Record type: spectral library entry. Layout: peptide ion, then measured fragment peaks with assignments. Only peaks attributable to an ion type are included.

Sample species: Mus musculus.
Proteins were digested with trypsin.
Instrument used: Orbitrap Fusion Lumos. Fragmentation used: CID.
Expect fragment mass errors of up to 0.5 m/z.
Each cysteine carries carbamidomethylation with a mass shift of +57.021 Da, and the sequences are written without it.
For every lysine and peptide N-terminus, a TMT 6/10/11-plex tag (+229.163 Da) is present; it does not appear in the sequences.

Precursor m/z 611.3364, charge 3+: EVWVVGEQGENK
376.40	39	y1
402.78	13	y5++
450.22	26	b6++
473.18	8	y2-NH3
490.26	57	y2
491.14	5	y2 isotope
495.78	32	y7++
514.74	33	b7++
545.39	14	y8++
578.70	18	b8++
598.33	10	b9-H2O++
602.30	19	y3-NH3
603.24	3	y3-NH3 isotope
605.29	21	p-H2O+++
619.47	19	y3
658.36	8	y4-H2O
659.34	14	y4-NH3
671.77	25	b10++
676.26	51	y4
677.24	7	y4 isotope
743.29	55	b4
804.45	11	y5
842.48	100	b5
899.59	18	b6
990.43	7	y7
1028.54	21	b7
Match confidence: confident, 99%

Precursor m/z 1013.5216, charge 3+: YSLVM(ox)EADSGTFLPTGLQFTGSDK
376.40	10	y1
473.31	7	y2-H2O
491.23	5	y2
578.25	13	y3
593.26	5	b3
635.25	23	y4
636.20	6	y4 isotope
690.22	39	y11++
700.45	10	b11++
736.28	18	y5
737.25	9	y5 isotope
747.17	34	y12++
765.14	100	b12-H2O++
773.86	7	b12++
820.51	10	y13++
821.51	30	b13-H2O++ or b5-H2O
830.73	52	b13++
839.32	7	b5
865.37	5	y6-H2O
883.44	25	y6
884.41	15	y6 isotope
968.43	14	b6
969.39	7	b6 isotope
1000.59	9	y17++
1152.28	35	b19++
1154.59	15	b8
1155.56	8	b8 isotope
1202.89	20	b20++
1275.01	9	b22++
1361.81	10	y11-H2O
1362.75	12	y11-NH3
1363.89	4	y11-NH3 isotope
1379.73	65	y11
1380.76	67	y11 isotope
1492.95	10	y12
1546.81	14	b12
1659.82	31	b13
Match confidence: confident, 99%

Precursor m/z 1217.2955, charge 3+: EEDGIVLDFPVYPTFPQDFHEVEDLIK
489.30	16	y2
602.26	11	y3
603.22	80	b3
604.25	12	b3 isotope
679.98	22	y9++
717.35	18	y4
773.26	32	b5
774.13	19	b5 isotope
850.89	25	y19+++
872.27	42	b6
873.29	17	b6 isotope
923.55	10	y13++
985.46	34	b7
986.54	19	b7 isotope
1100.54	100	b8
1202.36	12	y18++
1247.57	59	b9
1248.43	45	b9 isotope
1324.28	12	y20-H2O++
1389.62	13	y21++
1439.60	33	y22++
1443.79	49	b11
1444.71	47	b11 isotope
1582.00	31	y25++
1606.77	53	b12
1698.87	69	y12
Match confidence: confident, 99%

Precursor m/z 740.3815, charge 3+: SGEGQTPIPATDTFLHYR
338.17	3	y2
503.33	5	b3
560.20	3	b4
588.38	11	y4
601.68	11	y10-H2O++
610.79	100	y10++
688.24	10	b5
689.27	3	b5 isotope
715.86	20	y12++
771.26	12	b6-H2O
789.38	44	b6
951.43	5	y7
999.40	52	b8
1000.53	3	b8 isotope
1220.64	62	y10
1221.69	7	y10 isotope
1430.78	5	y12
Match confidence: confident, 99%